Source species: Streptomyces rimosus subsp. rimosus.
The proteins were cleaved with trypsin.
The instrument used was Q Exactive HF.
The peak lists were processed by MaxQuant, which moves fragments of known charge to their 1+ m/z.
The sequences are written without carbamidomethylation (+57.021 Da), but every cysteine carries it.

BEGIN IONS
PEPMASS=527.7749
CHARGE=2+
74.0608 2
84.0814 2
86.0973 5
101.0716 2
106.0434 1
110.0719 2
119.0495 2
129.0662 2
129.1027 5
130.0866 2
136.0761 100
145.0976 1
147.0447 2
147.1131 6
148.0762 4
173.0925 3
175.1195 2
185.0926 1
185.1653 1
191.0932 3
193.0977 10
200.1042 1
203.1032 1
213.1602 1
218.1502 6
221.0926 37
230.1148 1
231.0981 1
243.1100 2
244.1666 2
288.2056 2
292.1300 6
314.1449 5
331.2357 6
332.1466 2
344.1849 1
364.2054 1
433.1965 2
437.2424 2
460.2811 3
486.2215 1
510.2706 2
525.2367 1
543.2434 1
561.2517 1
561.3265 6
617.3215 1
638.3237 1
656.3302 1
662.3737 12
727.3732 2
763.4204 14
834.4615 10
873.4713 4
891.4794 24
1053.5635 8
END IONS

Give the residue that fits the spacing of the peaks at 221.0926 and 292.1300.
Measured gap 71.0374 versus residue mass 71.0371: a match to alanine (A).

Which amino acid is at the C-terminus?
Lysine (K)

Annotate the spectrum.
147.1131: y1+ | 218.1502: y2+ | 331.2357: y3+ | 460.2811: y4+ | 561.3265: y5+ | 662.3737: y6+ | 763.4204: y7+ | 834.4615: y8+ | 891.4794: y9+ | 221.0926: b2+ | 292.1300: b3+ | 129.1027: y1-H2O+ | 130.0866: y1-NH3+ | 873.4713: y9-H2O+ | 437.2424: y9-H2O++ | 193.0977: a2+ | 101.0716: int. GA-CO | 129.0662: int. GA | 145.0976: int. AT-CO | 173.0925: int. AT | 185.0926: int. TT-H2O | 203.1032: int. TT | 230.1148: int. GAT | 231.0981: int. TE | 332.1466: int. TTE | 344.1849: int. TEL | 433.1965: int. TTTE | 74.0608: imm(T) | 84.0814: imm(K-NH3) | 86.0973: imm(L/I) | 136.0761: imm(Y)

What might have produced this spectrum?
YGATTTELAK
Confidence in the match: 0.99

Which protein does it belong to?
ABC transporter glutamine-binding protein GlnH (glnH3, A0ABY3Z228), residues 194 to 203.

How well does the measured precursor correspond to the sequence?
The error is +1.0 ppm relative to the theoretical m/z of 527.7744.

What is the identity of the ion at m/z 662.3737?
m/z 662.3737 corresponds to y6+, i.e. the last 6 residues (TTELAK), charge 1+.

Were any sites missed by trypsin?
None were missed.